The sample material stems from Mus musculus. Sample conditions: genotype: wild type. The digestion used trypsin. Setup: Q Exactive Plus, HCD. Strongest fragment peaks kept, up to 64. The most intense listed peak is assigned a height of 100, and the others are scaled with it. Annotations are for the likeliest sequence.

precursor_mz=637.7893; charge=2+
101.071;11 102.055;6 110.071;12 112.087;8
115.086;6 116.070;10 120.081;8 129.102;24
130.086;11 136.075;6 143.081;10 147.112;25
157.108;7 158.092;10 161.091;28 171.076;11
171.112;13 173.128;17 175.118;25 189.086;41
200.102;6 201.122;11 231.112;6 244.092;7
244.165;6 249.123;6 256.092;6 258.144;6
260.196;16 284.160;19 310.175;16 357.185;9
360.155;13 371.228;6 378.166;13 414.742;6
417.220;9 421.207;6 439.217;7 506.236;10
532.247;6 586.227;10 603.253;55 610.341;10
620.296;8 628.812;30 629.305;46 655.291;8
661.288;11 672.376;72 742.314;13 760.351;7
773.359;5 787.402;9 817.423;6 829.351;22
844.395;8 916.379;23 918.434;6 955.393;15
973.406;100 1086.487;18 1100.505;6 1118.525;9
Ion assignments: 147.11 -> y1 +K; 310.18 -> y2 +Y; 439.22 -> y3 +E; 655.29 -> y5 +SE; 742.31 -> y6 +S; 829.35 -> y7 +S; 916.38 -> y8 +S; 973.41 -> y9 +G; 1086.49 -> y10 +I; 189.09 -> b2 +TS; 129.10 -> y1-H2O; 130.09 -> y1-NH3; 421.21 -> y3-H2O; 955.39 -> y9-H2O; 171.08 -> b2-H2O; 284.16 -> b3-H2O; 161.09 -> a2; 258.14 -> internal SIG; 102.06 -> E immonium; 136.08 -> Y immonium
Match: TSIGSSSSEEYK (very strong, 99%)
Calculated mass: 1273.5674 Da | Precursor error: -2.6 ppm | Cleavages seen: 9 of 11